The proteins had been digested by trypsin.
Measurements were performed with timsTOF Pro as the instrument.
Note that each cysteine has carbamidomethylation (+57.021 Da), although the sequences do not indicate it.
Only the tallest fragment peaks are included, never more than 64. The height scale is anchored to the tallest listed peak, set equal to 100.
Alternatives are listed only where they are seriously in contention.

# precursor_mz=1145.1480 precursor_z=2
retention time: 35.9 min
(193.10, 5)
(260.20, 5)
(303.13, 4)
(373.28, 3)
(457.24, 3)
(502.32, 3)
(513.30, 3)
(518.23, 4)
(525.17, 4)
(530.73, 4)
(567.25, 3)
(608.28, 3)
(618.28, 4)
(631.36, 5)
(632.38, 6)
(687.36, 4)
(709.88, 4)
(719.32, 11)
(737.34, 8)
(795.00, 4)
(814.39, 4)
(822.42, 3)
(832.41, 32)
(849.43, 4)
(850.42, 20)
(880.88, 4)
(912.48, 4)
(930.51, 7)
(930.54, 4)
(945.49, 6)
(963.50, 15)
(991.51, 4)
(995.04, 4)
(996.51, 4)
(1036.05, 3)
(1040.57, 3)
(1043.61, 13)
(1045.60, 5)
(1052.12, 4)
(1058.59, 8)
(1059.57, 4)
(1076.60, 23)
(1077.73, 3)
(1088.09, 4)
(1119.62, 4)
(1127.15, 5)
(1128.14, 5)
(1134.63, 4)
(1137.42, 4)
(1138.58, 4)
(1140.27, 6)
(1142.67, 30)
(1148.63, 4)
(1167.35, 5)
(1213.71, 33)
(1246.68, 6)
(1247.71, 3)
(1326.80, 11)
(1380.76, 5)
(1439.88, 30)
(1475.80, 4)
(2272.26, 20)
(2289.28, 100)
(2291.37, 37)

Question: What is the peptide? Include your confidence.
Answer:
1. EYELTTIIIAVIDAIEELIK (99%)

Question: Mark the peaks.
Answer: 260.20 y2, 373.28 y3, 502.32 y4, 618.28 b5-18, 631.36 y5, 719.32 b6-18, 737.34 b6, 822.42 a7, 832.41 b7-18, 850.42 b7, 930.51 y8, 945.49 b8-18, 963.50 b8, 1043.61 y9, 1058.59 b9-18, 1076.60 b9, 1142.67 y10, 1213.71 y11, 1246.68 b11, 1326.80 y12, 1439.88 y13, 2289.28 precursor

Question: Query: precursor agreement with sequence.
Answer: A theoretical m/z of 1145.1456 puts the error at +2.1 ppm.

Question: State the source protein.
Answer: Vitellogenin domain-containing protein (LOC110529382, A0A8C7PBK7, Oncorhynchus mykiss), residues 2078 to 2097 (other genes whose proteins hold it: 3).

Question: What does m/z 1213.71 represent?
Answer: The annotation at m/z 1213.71 is y11, which stands for the last 11 residues (AVIDAIEELIK), charge 1+.

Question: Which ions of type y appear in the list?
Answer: y2, y3, y4, y5, y8, y9, y10, y11, y12 and y13.